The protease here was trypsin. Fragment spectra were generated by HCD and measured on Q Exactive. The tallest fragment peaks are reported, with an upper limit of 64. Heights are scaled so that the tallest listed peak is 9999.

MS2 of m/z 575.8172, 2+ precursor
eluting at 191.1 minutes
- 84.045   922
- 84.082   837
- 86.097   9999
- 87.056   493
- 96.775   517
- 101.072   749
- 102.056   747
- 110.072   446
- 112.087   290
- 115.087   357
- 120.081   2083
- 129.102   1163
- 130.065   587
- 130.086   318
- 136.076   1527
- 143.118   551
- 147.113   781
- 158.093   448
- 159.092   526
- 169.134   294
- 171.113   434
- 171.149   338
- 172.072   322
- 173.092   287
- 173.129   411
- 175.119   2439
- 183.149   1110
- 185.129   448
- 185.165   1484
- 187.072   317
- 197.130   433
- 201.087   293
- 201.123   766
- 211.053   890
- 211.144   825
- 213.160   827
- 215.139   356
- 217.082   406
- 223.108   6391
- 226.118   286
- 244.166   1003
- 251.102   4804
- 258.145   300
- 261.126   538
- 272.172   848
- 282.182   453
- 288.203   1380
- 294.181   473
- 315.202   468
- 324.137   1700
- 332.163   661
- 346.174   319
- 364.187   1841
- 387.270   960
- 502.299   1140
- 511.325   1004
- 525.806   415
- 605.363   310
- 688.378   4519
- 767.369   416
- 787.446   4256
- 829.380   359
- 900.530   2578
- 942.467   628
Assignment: SYIVWDVLR
Probability: 0.99
Chemical formula: C55H83N13O14; Calculated monoisotopic mass: 1149.6182 Da; Precursor mass error: +1.4 ppm; Intensity explained: 62%; Cleavages seen: 7 of 8; Precursor neutral mass: 1149.620 Da; Residues whose order the peaks leave open: S1-Y2
Fragment ions: 86.097 = imm L/I | 223.108 = a2 | 251.102 = b2 | 688.378 = y5 | 787.446 = y6 | 900.530 = y7 | 175.119 = y1 | 364.187 = b3 | 136.076 = imm Y | 185.165 = int(IV-CO) | 288.203 = y2 | 502.299 = y4 | 387.270 = y3 | 213.160 = int(IV) | 159.092 = imm W | 158.093 = y1-NH3 | 346.174 = b3-H2O | 112.087 = imm R-NH3